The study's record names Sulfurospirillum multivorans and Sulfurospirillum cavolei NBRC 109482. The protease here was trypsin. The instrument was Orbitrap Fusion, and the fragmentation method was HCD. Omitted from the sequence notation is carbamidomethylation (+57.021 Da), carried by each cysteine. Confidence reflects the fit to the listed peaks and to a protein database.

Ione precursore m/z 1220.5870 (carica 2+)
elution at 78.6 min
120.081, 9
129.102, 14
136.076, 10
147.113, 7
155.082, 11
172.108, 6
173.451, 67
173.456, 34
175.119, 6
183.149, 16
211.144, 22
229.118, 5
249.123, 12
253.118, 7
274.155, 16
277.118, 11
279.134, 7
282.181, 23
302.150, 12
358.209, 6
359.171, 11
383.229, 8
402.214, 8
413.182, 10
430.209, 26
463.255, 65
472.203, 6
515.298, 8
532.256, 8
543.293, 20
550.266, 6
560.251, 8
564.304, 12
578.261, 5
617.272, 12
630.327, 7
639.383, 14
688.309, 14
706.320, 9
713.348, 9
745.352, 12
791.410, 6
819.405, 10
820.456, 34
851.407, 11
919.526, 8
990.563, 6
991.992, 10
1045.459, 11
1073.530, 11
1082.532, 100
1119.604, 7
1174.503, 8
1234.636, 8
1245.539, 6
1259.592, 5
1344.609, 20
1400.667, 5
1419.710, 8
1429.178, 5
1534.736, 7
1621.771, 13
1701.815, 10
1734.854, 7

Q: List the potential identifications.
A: {"EFPGFGALSDNADEAVKQTPLAY": "99%"}

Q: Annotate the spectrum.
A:
120.081 immonium F
136.076 immonium Y
155.082 int PG
183.149 int PL-CO
211.144 int PL
249.123 a2
253.118 y2
277.118 b2
282.181 int PLA
302.150 int FPG
358.209 int KQT
359.171 int PGFG
383.229 int TPLA
413.182 b4-H2O
430.209 int PGFGA
463.255 y4
543.293 int PGFGAL
550.266 a5
560.251 b5-H2O
564.304 y5
578.261 b5
617.272 b6-H2O
688.309 b7-H2O
706.320 b7
791.410 a8
819.405 b8
820.456 y7
919.526 y8
990.563 y9
1073.530 y21-H2O++
1082.532 y21++
1119.604 y10
1234.636 y11
1419.710 y13
1534.736 y14
1621.771 y15
1734.854 y16